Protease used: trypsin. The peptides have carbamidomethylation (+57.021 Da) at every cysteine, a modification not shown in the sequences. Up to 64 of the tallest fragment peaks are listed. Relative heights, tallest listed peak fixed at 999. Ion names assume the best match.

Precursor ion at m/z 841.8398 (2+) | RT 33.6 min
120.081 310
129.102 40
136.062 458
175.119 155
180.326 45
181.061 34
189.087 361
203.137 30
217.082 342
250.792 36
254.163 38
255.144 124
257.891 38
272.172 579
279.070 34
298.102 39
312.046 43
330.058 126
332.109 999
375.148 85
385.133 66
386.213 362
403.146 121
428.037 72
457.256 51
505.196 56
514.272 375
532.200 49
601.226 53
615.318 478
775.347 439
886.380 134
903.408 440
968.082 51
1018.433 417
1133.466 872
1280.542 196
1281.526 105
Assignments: y1 at 175.119, y2 at 272.172, y3 at 386.213, y4 at 457.256, y5 at 514.272, y6 at 615.318, y7 at 775.347, y8 at 903.408, y9 at 1018.433, y10 at 1133.466, y11 at 1280.542, b2 at 217.082, b3 at 332.109, b4 at 403.146, y2-H2O at 254.163, y2-NH3 at 255.144, y8-NH3 at 886.380, b4-H2O at 385.133, b5-H2O at 532.200, a2 at 189.087, a4 at 375.148, Imm-F at 120.081
Candidates: {"SEDAFDDQCTGANPR": "firm, 99%"}
Modified residues: only the fixed ones
Monoisotopic mass: 1681.6638 Da
Matched intensity: 85%
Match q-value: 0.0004
Measured neutral mass: 1681.665 Da
Residues the ladder does not order: S1-E2